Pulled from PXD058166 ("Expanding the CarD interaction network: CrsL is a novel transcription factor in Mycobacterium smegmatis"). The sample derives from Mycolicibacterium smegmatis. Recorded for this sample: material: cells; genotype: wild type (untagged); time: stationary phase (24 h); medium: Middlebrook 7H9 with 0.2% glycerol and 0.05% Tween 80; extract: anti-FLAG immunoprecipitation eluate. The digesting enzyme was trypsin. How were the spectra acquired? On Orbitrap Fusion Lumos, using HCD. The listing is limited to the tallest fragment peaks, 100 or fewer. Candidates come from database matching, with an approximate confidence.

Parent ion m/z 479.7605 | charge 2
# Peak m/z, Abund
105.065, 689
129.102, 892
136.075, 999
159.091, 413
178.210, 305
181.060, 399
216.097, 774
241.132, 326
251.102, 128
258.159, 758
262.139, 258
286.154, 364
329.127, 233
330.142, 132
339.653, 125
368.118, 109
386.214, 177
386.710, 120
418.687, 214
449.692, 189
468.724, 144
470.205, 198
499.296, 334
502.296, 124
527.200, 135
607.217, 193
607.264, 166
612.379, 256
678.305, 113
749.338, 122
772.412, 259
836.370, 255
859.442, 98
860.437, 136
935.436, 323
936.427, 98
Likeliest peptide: VSC(+57.02)LLNPR
P(correct): 0.90
Formula: C40H71N13O12S
Monoisotopic mass: 957.5066 Da
Error: -0.1 ppm
Intensity explained: 14%
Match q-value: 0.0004
Protein: 2,4-dienoyl-coA reductase (MSMEG_5124, A0R2I2)
Residues the ladder does not order: N6-R8
Assigned peaks: 329.127 b3-H2O, 386.214 y3, 386.710 y6(2+), 499.296 y4, 612.379 y5, 772.412 y6, 859.442 y7